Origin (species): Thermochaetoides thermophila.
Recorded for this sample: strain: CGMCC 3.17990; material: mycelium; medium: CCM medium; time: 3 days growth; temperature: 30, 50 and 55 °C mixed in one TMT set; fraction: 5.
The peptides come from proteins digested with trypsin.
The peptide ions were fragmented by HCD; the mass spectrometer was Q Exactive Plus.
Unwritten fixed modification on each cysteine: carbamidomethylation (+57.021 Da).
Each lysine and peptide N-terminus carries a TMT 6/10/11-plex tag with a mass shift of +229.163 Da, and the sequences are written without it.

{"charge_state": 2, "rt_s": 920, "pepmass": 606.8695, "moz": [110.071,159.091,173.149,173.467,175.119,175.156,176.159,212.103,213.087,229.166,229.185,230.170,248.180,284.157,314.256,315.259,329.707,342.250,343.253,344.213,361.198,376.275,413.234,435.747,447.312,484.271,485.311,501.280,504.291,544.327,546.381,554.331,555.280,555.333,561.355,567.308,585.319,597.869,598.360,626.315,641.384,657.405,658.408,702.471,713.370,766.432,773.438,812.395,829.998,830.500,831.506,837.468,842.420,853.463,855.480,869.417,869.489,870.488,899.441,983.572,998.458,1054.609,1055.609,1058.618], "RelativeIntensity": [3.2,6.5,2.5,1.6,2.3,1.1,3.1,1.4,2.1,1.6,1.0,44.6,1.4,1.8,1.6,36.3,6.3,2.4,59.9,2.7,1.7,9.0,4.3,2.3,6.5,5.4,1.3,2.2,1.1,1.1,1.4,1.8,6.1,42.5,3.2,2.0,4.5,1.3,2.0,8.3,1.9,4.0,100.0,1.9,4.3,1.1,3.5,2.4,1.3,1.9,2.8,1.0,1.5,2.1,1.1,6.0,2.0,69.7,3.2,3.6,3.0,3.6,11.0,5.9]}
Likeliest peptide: IPDPNAK (confidence 0.99)
PTMs: only the fixed ones
Chemical formula: C49[13C]8H95N11[15N]2O15
Theoretical neutral mass: 1211.7280 Da
Matched intensity: 75%
From protein: Calnexin-like protein (CTHT_0053590, G0SBH4)
Position in protein: 282-288
Measured neutral mass: 1211.724 Da
Peak annotations: y1 = 376.275; y2 = 447.312; y3 = 561.355; y4 = 658.408; y4²⁺ = 329.707; y5 = 773.438; y6 = 870.488; y6²⁺ = 435.747; b1 = 343.253; b3 = 555.333; b5 = 766.432; b6 = 837.468; y3-NH3 = 544.327; y4-NH3 = 641.384; y6-NH3 = 853.463; a1 = 315.259; prec-H2O²⁺ = 597.869; prec-NH3²⁺ = 598.360; internal PN = 212.103; internal PD = 213.087; whole tag = 230.170